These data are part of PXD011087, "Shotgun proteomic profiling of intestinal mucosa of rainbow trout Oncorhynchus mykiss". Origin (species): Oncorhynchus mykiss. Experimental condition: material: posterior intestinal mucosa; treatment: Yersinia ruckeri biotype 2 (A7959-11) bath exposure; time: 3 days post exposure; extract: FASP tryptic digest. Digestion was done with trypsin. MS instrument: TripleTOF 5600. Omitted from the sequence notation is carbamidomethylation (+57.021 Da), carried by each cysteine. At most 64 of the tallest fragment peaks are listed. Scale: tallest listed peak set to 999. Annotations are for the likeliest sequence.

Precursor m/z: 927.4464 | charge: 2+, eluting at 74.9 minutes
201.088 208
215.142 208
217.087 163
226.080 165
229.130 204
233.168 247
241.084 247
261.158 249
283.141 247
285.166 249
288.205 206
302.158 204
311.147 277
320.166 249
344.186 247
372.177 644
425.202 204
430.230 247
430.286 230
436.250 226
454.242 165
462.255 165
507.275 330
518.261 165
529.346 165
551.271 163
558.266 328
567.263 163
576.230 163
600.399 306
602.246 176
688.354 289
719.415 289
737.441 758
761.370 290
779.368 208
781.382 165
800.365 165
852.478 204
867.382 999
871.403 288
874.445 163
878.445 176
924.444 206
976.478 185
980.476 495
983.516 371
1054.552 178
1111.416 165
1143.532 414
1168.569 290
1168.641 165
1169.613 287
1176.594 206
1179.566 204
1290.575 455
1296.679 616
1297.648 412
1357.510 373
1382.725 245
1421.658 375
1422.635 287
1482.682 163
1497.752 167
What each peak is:
430.286: y_4
529.346: y_5
737.441: y_7
852.478: y_8
983.516: y_9
1054.552: y_10
1168.569: y_11
1296.679: y_12
372.177: b_3
558.266: b_4
800.365: b_6
871.403: b_7
229.130: y_2-NH3
241.084: b_2-H2O
344.186: a_3
Candidate: (ac)-TDLWQNAMDHAVALAR
Certainty: 0.99
Elemental formula: C80H124N24O25S
Calculated monoisotopic mass: 1852.8890 Da
Precursor error: -5.8 ppm
Explained intensity: 28%
Bonds covered: 9 of 15
Precursor neutral mass: 1852.878 Da
Stretches of unproven order: T1-L3, H10-A11, A13-R16